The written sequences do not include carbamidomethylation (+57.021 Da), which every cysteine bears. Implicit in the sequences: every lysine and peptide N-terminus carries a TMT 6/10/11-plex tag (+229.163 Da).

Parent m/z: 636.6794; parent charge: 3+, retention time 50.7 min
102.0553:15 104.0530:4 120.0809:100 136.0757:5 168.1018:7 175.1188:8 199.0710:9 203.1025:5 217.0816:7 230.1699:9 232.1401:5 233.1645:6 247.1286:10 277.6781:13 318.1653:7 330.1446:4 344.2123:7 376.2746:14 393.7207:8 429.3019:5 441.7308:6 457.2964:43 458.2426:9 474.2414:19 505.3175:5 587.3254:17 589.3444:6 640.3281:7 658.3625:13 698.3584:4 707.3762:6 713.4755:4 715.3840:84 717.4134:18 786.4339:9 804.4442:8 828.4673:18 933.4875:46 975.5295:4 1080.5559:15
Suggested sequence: NIPYSEFLGALNQGR
Confidence: 99%
Modified residues: only the fixed ones | Theoretical neutral mass: 1907.0104 Da | Matched intensity: 79% | Cleavages seen: 12 of 14 | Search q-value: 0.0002 | Protein match: ATP-dependent zinc metalloprotease FtsH (ftsH, A0A6P1ZDY7) | Taxon: Oceanidesulfovibrio marinus | Precursor neutral mass: 1907.016 Da | Order taken from the database: P3-Y4, N12-Q13
Annotated peaks:
immonium E 102.0553
immonium F 120.0809
immonium Y 136.0757
y1 175.1188
internal SE-H2O 199.0710
internal SE 217.0816
tag ion 230.1699
y2 232.1401
b1 344.2123
a2 429.3019
b2 457.2964
y4 474.2414
y5 587.3254
y6 658.3625
y7-NH3 698.3584
y7 715.3840
b4 717.4134
b5-H2O 786.4339
b5 804.4442
y8 828.4673
b6 933.4875
y9 975.5295
b7 1080.5559

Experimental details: In terms of species, the sample is from Oceanidesulfovibrio marinus. Conditions of this sample: run type: fraction series; strain: CS1; material: cells. enzyme=trypsin. Peptides were fragmented with HCD and the spectra were recorded on Q Exactive Plus.